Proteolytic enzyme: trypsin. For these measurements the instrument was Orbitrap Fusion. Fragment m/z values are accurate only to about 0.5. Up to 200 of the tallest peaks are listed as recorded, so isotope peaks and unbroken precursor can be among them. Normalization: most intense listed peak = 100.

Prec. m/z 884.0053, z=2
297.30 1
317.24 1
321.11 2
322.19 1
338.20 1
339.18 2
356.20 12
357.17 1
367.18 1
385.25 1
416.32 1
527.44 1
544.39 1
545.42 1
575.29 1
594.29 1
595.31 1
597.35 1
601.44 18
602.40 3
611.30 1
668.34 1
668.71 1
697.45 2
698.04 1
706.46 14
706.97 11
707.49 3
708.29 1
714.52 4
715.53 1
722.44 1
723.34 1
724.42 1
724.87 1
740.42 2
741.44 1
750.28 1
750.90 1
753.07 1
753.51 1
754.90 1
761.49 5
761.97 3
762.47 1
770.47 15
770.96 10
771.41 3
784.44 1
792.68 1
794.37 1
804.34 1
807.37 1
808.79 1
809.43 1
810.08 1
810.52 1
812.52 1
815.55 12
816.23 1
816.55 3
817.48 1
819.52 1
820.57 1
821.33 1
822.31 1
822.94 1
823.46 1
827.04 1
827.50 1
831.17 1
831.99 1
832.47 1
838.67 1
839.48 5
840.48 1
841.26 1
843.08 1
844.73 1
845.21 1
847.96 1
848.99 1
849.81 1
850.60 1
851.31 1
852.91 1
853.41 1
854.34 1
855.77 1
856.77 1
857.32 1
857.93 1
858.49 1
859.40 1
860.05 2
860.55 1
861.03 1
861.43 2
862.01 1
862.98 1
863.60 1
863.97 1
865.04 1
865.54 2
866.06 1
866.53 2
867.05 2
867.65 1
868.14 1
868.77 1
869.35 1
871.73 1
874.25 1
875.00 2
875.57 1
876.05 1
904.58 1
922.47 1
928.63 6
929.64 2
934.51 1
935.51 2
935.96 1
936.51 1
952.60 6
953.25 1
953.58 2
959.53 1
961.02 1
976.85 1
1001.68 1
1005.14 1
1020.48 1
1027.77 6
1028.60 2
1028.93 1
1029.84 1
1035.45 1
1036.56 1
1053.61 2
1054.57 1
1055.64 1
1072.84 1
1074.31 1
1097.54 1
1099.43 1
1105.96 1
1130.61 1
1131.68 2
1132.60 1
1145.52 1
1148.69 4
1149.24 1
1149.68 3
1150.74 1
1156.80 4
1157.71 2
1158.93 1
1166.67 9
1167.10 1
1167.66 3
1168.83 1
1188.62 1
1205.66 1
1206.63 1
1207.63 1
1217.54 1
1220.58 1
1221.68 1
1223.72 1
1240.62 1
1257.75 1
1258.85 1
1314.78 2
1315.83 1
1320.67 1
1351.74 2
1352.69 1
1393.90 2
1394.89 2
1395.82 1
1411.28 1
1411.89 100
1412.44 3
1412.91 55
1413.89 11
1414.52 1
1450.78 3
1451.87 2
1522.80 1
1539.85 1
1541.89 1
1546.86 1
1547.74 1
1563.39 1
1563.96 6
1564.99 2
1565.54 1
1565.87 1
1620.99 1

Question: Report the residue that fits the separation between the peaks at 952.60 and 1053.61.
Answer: The separation is 101.01, consistent with threonine (T) at residue mass 101.05.

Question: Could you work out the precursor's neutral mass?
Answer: Applying (m/z − 1.00728) × 2 yields 1765.996 Da.

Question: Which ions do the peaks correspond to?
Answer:
601.44	y6
714.52	y7
815.55	y8
928.63	y9
1027.77	y10
1156.80	y11
1411.89	y14
706.46	y14^2+
770.47	y15^2+
356.20	b3
740.42	b7
839.48	b8
952.60	b9
1053.61	b10
1166.67	b11
1351.74	b13
1450.78	b14
1563.96	b15
1393.90	y14-H2O
761.49	y15-H2O^2+
1148.69	b11-H2O
357.17	b3 isotope
602.40	y6 isotope
715.53	y7 isotope
741.44	b7 isotope
840.48	b8 isotope
929.64	y9 isotope
1028.60	y10 isotope
1054.57	b10 isotope
1157.71	y11 isotope
1352.69	b13 isotope
1394.89	y14-H2O isotope
1451.87	b14 isotope
1564.99	b15 isotope

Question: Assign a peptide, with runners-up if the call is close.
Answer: {"NLQPGTEVITIGQVIGK": 0.99}